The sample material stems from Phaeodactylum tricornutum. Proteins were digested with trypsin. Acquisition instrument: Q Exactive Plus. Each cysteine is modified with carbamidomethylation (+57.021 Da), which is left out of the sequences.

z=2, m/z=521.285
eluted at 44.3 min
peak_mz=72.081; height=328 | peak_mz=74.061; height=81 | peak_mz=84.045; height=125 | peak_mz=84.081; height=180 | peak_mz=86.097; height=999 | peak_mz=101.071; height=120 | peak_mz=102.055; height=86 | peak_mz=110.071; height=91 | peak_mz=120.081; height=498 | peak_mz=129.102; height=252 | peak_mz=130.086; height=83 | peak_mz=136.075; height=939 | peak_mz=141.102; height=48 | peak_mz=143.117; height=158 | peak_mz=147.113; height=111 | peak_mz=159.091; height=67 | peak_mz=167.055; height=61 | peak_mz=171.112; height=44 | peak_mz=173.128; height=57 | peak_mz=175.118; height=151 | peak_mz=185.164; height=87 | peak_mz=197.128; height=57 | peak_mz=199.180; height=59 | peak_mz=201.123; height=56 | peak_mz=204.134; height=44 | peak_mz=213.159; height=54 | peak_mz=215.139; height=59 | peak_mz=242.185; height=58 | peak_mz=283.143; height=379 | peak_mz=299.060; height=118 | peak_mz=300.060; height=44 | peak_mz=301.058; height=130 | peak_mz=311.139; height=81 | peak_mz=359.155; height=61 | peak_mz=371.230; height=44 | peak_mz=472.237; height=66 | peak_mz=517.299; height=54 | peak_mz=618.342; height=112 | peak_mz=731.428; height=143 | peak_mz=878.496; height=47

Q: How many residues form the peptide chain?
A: Number of residues: 8.

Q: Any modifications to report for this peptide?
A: No, nothing to report.

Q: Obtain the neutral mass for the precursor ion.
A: 1040.555 Da = 2 × (m/z − 1.00728).

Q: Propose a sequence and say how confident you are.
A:
1. YFLTEQLK | very high

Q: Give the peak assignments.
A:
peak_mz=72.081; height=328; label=unassigned | peak_mz=74.061; height=81; label=imm. T | peak_mz=84.045; height=125; label=imm. E-H2O | peak_mz=84.081; height=180; label=imm. K-NH3 | peak_mz=86.097; height=999; label=imm. L/I | peak_mz=101.071; height=120; label=imm. Q | peak_mz=102.055; height=86; label=imm. E | peak_mz=110.071; height=91; label=unassigned | peak_mz=120.081; height=498; label=imm. F | peak_mz=129.102; height=252; label=y1-H2O | peak_mz=130.086; height=83; label=y1-NH3 | peak_mz=136.075; height=939; label=imm. Y | peak_mz=141.102; height=48; label=unassigned | peak_mz=143.117; height=158; label=unassigned | peak_mz=147.113; height=111; label=y1 | peak_mz=159.091; height=67; label=unassigned | peak_mz=167.055; height=61; label=unassigned | peak_mz=171.112; height=44; label=unassigned | peak_mz=173.128; height=57; label=unassigned | peak_mz=175.118; height=151; label=unassigned | peak_mz=185.164; height=87; label=unassigned | peak_mz=197.128; height=57; label=int(LT-H2O) | peak_mz=199.180; height=59; label=unassigned | peak_mz=201.123; height=56; label=unassigned | peak_mz=204.134; height=44; label=unassigned | peak_mz=213.159; height=54; label=unassigned | peak_mz=215.139; height=59; label=int(LT) | peak_mz=242.185; height=58; label=y2-H2O | peak_mz=283.143; height=379; label=a2 | peak_mz=299.060; height=118; label=unassigned | peak_mz=300.060; height=44; label=unassigned | peak_mz=301.058; height=130; label=unassigned | peak_mz=311.139; height=81; label=b2 | peak_mz=359.155; height=61; label=int(TEQ) | peak_mz=371.230; height=44; label=y3-NH3 | peak_mz=472.237; height=66; label=int(LTEQ) | peak_mz=517.299; height=54; label=y4 | peak_mz=618.342; height=112; label=y5 | peak_mz=731.428; height=143; label=y6 | peak_mz=878.496; height=47; label=y7

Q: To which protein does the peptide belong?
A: Lon protease homolog, mitochondrial (PHATRDRAFT_18202, B7FSL4), residues 305 to 312.

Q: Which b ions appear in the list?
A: b2.

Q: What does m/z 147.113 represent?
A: The ion observed at m/z 147.113 is y1. It represents the last residue (K), charge 1+.

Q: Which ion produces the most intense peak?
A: m/z: 86.097 | Ion: imm. L/I | Description: the immonium ion of leucine or isoleucine